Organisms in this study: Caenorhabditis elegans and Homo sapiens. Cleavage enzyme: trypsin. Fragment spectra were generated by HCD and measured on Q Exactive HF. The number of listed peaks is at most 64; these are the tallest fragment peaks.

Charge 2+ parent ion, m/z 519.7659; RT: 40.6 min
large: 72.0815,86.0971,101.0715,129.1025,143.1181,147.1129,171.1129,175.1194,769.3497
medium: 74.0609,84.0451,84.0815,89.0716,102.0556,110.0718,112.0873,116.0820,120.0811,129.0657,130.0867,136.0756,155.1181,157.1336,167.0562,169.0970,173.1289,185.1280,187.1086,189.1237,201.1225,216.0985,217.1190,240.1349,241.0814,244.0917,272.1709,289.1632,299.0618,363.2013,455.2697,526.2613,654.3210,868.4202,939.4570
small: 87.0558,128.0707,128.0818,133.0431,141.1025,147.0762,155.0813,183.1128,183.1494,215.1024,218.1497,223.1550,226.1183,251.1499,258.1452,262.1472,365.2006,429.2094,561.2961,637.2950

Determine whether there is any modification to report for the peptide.
No modifications to list.

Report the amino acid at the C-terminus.
R, arginine.

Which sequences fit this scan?
VAVDQYTSR 99%

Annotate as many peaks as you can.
{"y_1": 175.1194, "y_2": 262.1472, "y_3": 363.2013, "y_4": 526.2613, "y_5": 654.3210, "y_6": 769.3497, "y_7": 868.4202, "y_8": 939.4570, "b_2": 171.1129, "y_5-NH3": 637.2950, "a_2": 143.1181, "V immonium": 72.0815, "T immonium": 74.0609, "Q-NH3 immonium": 84.0451, "Q immonium": 101.0715, "R-NH3 immonium": 112.0873, "Y immonium": 136.0756}

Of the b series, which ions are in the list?
b2.

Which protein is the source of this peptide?
Tripeptidyl-peptidase 2 (tpp-2, Q09541, Caenorhabditis elegans), residues 698 to 706.